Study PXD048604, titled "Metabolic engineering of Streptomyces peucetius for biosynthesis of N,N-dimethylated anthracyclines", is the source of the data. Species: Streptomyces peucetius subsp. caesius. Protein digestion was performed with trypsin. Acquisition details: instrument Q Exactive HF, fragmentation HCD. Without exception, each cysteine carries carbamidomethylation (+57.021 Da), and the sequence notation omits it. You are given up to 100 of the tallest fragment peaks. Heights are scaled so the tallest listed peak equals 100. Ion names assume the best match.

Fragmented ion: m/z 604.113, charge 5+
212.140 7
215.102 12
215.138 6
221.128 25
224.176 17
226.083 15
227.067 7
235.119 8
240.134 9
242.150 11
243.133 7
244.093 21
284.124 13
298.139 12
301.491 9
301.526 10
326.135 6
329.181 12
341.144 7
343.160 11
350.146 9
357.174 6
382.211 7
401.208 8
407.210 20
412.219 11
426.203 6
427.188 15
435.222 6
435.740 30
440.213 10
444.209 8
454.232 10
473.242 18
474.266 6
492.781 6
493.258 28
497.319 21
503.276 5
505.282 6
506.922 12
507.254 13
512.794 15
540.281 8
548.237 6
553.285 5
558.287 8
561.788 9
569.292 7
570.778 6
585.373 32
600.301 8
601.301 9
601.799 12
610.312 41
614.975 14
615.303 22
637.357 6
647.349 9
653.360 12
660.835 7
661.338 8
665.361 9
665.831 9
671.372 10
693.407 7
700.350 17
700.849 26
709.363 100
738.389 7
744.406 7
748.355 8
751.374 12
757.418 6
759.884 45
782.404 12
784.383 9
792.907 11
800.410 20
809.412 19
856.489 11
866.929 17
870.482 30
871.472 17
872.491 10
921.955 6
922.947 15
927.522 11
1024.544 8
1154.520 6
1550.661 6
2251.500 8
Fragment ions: 497.319: y4; 870.482: y7; 435.740: y7²⁺; 493.258: y8²⁺; 561.788: y9²⁺; 610.312: y10²⁺; 407.210: y10³⁺; 660.835: y11²⁺; 709.363: y12²⁺; 473.242: y12³⁺; 759.884: y13²⁺; 506.922: y13³⁺; 809.412: y14²⁺; 866.929: y15²⁺; 329.181: b3; 558.287: b6; 671.372: b7; 800.410: b8; 601.799: y10-NH3²⁺; 700.350: y12-H2O²⁺; 700.849: y12-NH3²⁺; 751.374: y13-NH3²⁺; 921.955: y16-H2O²⁺; 382.211: b4-H2O; 540.281: b6-H2O; 653.360: b7-H2O; 782.404: b8-H2O; 215.102: internal DV; 215.138: internal LE-CO; 235.119: internal PH; 242.150: internal LQ; 243.133: internal LE; 244.093: internal QD; 343.160: internal QDV; 350.146: internal PHN(deam); 444.209: internal SIQD; 507.254: y13³⁺+i; 661.338: y11²⁺+i
Suggested sequence: SLQATGLEVGSIQDVTPTPHN(deam)GCRPPKR, probability 98%
Modified residues: deamidation on N21 | Formula: C127H210N40O43S | Calculated monoisotopic mass: 3015.5196 Da | Matched intensity: 56% | Backbone bonds with an ion: 14 of 27 | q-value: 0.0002 | Species: Streptomyces peucetius